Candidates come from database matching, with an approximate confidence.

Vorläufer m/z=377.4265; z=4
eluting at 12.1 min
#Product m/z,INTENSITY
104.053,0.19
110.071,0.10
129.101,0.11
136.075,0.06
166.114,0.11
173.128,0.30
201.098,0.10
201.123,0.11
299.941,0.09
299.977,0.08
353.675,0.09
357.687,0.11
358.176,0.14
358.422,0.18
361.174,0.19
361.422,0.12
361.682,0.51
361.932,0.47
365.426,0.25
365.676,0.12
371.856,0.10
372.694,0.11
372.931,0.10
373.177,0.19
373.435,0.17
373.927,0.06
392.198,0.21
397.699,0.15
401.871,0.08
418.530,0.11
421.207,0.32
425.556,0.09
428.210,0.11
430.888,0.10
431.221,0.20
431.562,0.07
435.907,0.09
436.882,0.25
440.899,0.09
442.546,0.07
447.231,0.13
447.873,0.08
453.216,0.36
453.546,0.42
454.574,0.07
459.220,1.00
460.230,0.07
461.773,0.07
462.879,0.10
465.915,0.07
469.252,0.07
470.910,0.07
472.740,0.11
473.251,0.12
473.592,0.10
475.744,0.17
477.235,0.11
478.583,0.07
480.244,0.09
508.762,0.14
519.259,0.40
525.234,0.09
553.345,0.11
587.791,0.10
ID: MNSHSGVGYGADRR
Posterior probability: 0.99
Modified residues: none; Calculated mass: 1505.6794 Da; Mass error: -1.6 ppm; Backbone bonds with an ion: 8 of 13; Measured neutral mass: 1505.677 Da; Order not shown by the fragments: G8-D12
Marked peaks:
104.053	imm(M)
110.071	imm(H)
136.075	imm(Y)
166.114	y2^2
392.198	y11^3
397.699	y7^2
421.207	y12^3
447.231	y8^2
459.220	y13^3
475.744	y9^2
519.259	y10^2
587.791	y11^2

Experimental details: Sample conditions: run type: standard. Peptides were fragmented with HCD. Sample: chemically synthesised peptides.